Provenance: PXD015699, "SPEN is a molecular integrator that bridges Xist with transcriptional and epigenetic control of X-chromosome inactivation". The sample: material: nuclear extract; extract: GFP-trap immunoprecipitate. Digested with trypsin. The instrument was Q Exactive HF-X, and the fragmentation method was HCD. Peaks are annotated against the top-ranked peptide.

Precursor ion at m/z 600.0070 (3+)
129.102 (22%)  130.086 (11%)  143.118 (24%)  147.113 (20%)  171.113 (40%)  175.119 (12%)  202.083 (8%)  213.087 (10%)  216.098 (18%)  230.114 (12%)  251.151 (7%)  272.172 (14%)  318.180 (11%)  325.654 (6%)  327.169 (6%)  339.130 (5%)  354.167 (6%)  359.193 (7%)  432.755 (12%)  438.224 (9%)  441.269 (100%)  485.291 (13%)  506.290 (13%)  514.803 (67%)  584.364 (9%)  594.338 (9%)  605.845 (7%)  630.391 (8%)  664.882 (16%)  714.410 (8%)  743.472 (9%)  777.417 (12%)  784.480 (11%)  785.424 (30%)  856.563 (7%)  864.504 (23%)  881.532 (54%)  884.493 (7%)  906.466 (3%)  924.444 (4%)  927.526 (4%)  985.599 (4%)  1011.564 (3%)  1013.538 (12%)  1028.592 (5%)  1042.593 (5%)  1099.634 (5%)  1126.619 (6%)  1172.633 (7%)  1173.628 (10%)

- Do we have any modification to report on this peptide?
  No modifications to list.

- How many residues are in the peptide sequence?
  It has 15 residues.

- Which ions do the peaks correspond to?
  129.102 (y1-H2O) | 130.086 (y1-NH3) | 147.113 (y1) | 230.114 (a2) | 354.167 (b3-NH3) | 594.338 (prec-NH3 3+) | 605.845 (y10-NH3 2+) | 630.391 (y5) | 664.882 (y11 2+) | 714.410 (y12 2+) | 743.472 (y6) | 856.563 (y7) | 924.444 (b8-H2O) | 985.599 (y8) | 1099.634 (y9)

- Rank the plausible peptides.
  1. QELVTQNELLKQQVK (secure)